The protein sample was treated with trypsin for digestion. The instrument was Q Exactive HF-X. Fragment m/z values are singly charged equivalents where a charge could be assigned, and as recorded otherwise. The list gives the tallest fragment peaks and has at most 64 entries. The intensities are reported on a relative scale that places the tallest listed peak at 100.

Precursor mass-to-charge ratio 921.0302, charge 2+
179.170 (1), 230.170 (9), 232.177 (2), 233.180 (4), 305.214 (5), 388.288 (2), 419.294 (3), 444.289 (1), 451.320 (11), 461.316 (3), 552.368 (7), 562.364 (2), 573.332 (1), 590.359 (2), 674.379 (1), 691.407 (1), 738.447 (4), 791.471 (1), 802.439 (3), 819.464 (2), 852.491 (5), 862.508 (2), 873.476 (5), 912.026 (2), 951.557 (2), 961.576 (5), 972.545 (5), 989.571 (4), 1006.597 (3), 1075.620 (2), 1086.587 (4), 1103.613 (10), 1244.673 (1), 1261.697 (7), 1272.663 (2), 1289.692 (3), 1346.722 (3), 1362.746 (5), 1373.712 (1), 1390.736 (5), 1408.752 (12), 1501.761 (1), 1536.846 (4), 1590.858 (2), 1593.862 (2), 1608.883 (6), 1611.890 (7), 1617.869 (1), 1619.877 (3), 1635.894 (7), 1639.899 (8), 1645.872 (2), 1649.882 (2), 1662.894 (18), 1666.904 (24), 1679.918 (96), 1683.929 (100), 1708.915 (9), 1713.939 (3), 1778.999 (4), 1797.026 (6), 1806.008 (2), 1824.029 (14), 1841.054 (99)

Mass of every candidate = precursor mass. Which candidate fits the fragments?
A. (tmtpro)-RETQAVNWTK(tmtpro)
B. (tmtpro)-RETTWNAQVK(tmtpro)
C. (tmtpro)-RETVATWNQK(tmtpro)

A - (tmtpro)-RETQAVNWTK(tmtpro). The b and y ions that match come to 13 for A, 5 for B and 5 for C.

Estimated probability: 0.99
Peak identities:
305.214 → cleaved tag
451.320 → y1
461.316 → b1
552.368 → y2
562.364 → a2
573.332 → b2-NH3
590.359 → b2
674.379 → b3-NH3
691.407 → b3
738.447 → y3
791.471 → a4
802.439 → b4-NH3
819.464 → b4
852.491 → y4
873.476 → b5-NH3
912.026 → precursor-H2O^2
951.557 → y5
961.576 → a6
972.545 → b6-NH3
989.571 → b6
1075.620 → a7
1086.587 → b7-NH3
1103.613 → b7
1261.697 → a8
1272.663 → b8-NH3
1289.692 → b8
1362.746 → y9-H2O
1373.712 → b9-NH3
1390.736 → b9
1841.054 → precursor